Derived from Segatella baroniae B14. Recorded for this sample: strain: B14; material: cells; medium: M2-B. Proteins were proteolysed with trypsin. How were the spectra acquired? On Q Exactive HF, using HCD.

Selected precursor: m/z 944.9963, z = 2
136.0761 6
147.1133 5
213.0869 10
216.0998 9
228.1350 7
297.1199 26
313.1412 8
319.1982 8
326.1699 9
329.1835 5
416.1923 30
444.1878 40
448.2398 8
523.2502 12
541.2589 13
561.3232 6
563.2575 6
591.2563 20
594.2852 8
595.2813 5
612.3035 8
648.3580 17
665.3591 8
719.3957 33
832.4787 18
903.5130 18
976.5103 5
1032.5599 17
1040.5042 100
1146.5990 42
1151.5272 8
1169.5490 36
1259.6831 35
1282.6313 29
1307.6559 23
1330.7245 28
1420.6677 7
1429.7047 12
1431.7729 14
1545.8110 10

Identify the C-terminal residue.
Lysine, K.

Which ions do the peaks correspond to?
m/z 147.1133: y1 +K
m/z 319.1982: y3 +TA
m/z 448.2398: y4 +E
m/z 561.3232: y5 +L
m/z 648.3580: y6 +S
m/z 719.3957: y7 +A
m/z 832.4787: y8 +I
m/z 903.5130: y9 +A
m/z 1032.5599: y10 +E
m/z 1146.5990: y11 +N
m/z 1259.6831: y12 +L
m/z 1330.7245: y13 +A
m/z 1431.7729: y14 +T
m/z 1545.8110: y15 +N
m/z 213.0869: b2-18
m/z 326.1699: b3-18
m/z 541.2589: b5-18
m/z 612.3035: b6-18
m/z 216.0998: internal NT
m/z 228.1350: internal LN
m/z 329.1835: internal TLN

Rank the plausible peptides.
{"ETLNTALNEAIASLETAK": "99%"}

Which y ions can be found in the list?
y1, y3, y4, y5, y6, y7, y8, y9, y10, y11, y12, y13, y14 and y15.